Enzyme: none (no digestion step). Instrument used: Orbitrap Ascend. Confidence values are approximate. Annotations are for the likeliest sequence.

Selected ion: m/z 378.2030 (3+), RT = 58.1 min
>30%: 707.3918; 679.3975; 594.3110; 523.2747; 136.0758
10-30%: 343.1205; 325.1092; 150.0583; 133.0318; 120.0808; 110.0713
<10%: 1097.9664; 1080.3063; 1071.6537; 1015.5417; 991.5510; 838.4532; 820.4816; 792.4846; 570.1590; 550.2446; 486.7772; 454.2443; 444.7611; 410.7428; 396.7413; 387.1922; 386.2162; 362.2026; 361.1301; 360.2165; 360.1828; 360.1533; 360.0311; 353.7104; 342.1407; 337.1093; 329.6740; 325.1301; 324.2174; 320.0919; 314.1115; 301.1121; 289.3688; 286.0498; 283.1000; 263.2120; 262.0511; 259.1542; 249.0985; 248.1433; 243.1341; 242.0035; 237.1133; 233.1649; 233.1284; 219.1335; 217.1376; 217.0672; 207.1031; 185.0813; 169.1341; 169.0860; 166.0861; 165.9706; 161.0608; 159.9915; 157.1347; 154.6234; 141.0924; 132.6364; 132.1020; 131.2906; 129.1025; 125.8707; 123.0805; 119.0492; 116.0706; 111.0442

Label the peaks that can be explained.
y1 = 150.06, b3 = 386.22, b4 = 523.27, b5 = 594.31, b6 = 707.39, b7 = 820.48, b7^2 = 410.74, a6 = 679.40, a7 = 792.48, imm H = 110.07, imm Y = 136.08

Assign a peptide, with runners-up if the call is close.
RTQHAILYM
Probability: 99%

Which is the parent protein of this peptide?
ATP-dependent RNA helicase DHX29 (DHX29, Q7Z478), residues 832 to 840.

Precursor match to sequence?
The error is +1.1 ppm relative to the theoretical m/z of 378.2026.

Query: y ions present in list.
y1.

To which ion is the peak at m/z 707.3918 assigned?
The annotation at m/z 707.3918 is b6, which stands for the first 6 residues (RTQHAI), charge 1+.